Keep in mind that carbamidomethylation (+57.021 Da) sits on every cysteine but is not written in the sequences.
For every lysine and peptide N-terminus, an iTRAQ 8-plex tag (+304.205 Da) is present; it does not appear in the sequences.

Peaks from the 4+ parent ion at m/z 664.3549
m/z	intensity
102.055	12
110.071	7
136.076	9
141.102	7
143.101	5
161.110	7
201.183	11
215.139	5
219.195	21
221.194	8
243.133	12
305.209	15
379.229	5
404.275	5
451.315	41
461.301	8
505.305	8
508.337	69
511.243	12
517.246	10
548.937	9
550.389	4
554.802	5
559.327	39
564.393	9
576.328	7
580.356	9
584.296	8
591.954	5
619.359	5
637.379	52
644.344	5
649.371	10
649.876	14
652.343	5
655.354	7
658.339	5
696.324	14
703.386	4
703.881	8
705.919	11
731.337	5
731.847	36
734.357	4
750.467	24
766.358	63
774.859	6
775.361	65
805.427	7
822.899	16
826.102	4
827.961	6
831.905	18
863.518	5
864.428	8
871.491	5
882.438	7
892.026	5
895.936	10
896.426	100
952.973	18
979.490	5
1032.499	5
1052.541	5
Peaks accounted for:
y1 +K: 451.315
y2 +G: 508.337
y3 +E: 637.379
y4 +L: 750.467
b7: 1032.499
b12^2: 696.324
b13^2 +A: 731.847
b14^2 +S: 775.361
b15^2 +L: 831.905
b16^2 +E: 896.426
b17^2 +L: 952.973
b14-H2O^2: 766.358
b15-H2O^2: 822.899
int LE-CO: 215.139
int LE: 243.133
imm(E): 102.055
imm(H): 110.071
tag ion: 305.209
Sequences that fit:
  AGDM(ox)SHISTGGGASLELLEGK (98%)
Monoisotopic mass: 2653.3843 Da
Precursor mass error: +2.3 ppm
Protein's organism: Phaeodactylum tricornutum
Observed mass: 2653.390 Da
Order not fixed by the main ion series: A1-I7, S8-G12

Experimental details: Taxonomy: Phaeodactylum tricornutum. Recorded for this sample: material: cells. Digestion was done with trypsin. Instrument used: LTQ Orbitrap Velos.